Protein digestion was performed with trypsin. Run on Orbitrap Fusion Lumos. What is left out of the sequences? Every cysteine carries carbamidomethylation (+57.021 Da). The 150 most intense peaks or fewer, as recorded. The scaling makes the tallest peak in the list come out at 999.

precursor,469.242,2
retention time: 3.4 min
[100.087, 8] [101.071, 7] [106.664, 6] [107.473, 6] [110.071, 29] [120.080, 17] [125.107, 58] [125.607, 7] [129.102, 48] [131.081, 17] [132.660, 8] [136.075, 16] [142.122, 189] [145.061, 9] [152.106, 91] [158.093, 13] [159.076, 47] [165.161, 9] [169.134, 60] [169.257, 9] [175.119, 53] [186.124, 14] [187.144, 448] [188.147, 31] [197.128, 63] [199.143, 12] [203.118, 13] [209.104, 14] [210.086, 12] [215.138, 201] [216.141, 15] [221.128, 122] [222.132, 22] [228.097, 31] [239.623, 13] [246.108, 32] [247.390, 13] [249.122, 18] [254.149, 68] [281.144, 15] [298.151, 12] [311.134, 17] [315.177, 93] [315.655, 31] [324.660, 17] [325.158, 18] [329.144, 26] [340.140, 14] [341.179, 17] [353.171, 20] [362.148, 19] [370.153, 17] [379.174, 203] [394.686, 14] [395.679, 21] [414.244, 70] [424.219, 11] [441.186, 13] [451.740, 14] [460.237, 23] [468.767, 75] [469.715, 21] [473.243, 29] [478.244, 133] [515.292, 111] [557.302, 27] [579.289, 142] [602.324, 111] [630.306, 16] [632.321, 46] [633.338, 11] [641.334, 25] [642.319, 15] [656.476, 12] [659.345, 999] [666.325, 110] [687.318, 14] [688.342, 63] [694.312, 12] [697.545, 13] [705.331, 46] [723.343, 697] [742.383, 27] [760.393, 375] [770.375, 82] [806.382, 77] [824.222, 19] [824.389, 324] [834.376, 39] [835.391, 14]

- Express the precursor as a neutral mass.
  Neutral mass = 2 × (m/z − 1.00728) = 936.469 Da.

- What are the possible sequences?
  LTGSTVGM(ox)R
Est. probability: 0.99

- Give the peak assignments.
  * 659.345 = y7-64
* 723.343 = y7
* 187.144 = a2
* 760.393 = y8-64
* 824.389 = y8
* 379.174 = y3
* 215.138 = b2
* 579.289 = y5
* 478.244 = y4
* 515.292 = y5-64
* 602.324 = y6-64
* 666.325 = y6
* 315.177 = y3-64
* 806.382 = y8-18
* 414.244 = y4-64
* 254.149 = b3-18
* 197.128 = b2-18
* 175.119 = y1
* 159.076 = internal-TG
* 705.331 = y7-18
* 246.108 = internal-TGS
* 228.097 = internal-TGS-18
* 188.147 = a2 M+1
* 460.237 = b5
* 353.171 = y7-18^2+
* 362.148 = y3-17
* 341.179 = b4-18
* 131.081 = internal-TG-28
* 324.660 = y6-18^2+
* 216.141 = b2 M+1
* 281.144 = y5-18^2+
* 158.093 = y1-17
* 239.623 = y4^2+
* 145.061 = internal-GS

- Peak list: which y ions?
  y1, y3, y4, y5, y6, y7 and y8.

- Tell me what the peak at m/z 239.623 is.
  m/z 239.623 represents y4^2+, namely the last 4 residues (VGMR), charge 2+.